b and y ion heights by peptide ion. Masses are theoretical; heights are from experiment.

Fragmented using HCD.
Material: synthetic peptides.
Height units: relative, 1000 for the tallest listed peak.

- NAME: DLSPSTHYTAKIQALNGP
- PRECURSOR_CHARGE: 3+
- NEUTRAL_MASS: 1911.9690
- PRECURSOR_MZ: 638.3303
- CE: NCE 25
#mass | Abund | assignment
116.071 | 866 | y1
173.092 | 334 | y2
229.118 | 1000 | b2
287.135 | 38 | y3
316.150 | 517 | b3
656.854 | 55 | y12^2+
657.838 | 49 | b12^2+
721.867 | 70 | b13^2+
757.386 | 399 | b14^2+
799.420 | 287 | y15^2+
813.928 | 280 | b15^2+
842.936 | 394 | y16^2+
870.949 | 67 | b16^2+
1073.490 | 73 | b10

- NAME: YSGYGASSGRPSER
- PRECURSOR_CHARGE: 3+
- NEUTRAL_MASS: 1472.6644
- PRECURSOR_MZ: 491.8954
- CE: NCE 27
#mass | Abund | assignment
175.119 | 24 | y1
251.103 | 145 | b2
308.124 | 29 | b3
438.220 | 30 | y8^2+
473.739 | 38 | y9^2+
488.246 | 15 | y4
502.249 | 381 | y10^2+
583.781 | 149 | y11^2+
585.762 | 20 | b12^2+
612.292 | 1000 | y12^2+
655.808 | 743 | y13^2+

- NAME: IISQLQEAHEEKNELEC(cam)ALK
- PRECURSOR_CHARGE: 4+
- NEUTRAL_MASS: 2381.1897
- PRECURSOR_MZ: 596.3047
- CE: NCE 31
#mass | Abund | assignment
147.113 | 162 | y1
227.175 | 414 | b2
260.197 | 69 | y2
314.207 | 34 | b3
331.234 | 51 | y3
488.742 | 20 | y8^2+
491.265 | 117 | y4
500.577 | 12 | y12^3+
524.256 | 55 | y13^3+
552.790 | 64 | y9^2+
609.956 | 29 | y15^3+
617.311 | 65 | y10^2+
620.307 | 154 | y5
647.651 | 181 | y16^3+
681.832 | 42 | y11^2+
684.662 | 326 | b17^3+
690.337 | 64 | y17^3+
708.341 | 88 | b18^3+
719.348 | 714 | y18^3+
733.391 | 145 | y6
750.362 | 252 | y12^2+
757.042 | 116 | y19^3+
785.880 | 286 | y13^2+
850.401 | 353 | y14^2+
862.434 | 102 | y7
914.431 | 452 | y15^2+
970.973 | 1000 | y16^2+
976.477 | 191 | y8
1026.489 | 82 | b17^2+
1035.002 | 30 | y17^2+
1062.007 | 16 | b18^2+
1078.518 | 87 | y18^2+
1104.572 | 42 | y9
1233.614 | 36 | y10
1362.657 | 40 | y11
1499.716 | 26 | y12

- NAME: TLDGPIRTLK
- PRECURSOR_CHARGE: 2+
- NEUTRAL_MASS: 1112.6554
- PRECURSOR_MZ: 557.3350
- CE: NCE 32
#mass | Abund | assignment
147.113 | 387 | y1
215.139 | 502 | b2
260.197 | 202 | y2
330.166 | 162 | b3
361.245 | 57 | y3
387.187 | 44 | b4
392.756 | 528 | y7^2+
450.269 | 200 | y8^2+
506.811 | 158 | y9^2+
517.346 | 53 | y4
727.482 | 172 | y6
753.425 | 65 | b7
784.504 | 658 | y7
854.473 | 86 | b8
899.531 | 1000 | y8
967.557 | 105 | b9

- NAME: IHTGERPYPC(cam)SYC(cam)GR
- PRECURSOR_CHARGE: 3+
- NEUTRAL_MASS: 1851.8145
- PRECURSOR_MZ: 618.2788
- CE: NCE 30
#mass | Abund | assignment
175.119 | 13 | y1
232.140 | 3 | y2
251.150 | 281 | b2
347.685 | 4 | b6^2+
352.198 | 25 | b3
450.179 | 20 | y7^2+
477.743 | 5 | b8^2+
555.234 | 3 | y4
580.237 | 6 | y9^2+
606.285 | 11 | b10^2+
642.266 | 15 | y5
658.287 | 21 | y10^2+
722.808 | 11 | y11^2+
751.319 | 195 | y12^2+
801.843 | 1000 | y13^2+
870.372 | 53 | y14^2+
899.350 | 34 | y7
954.479 | 4 | b8
1159.466 | 20 | y9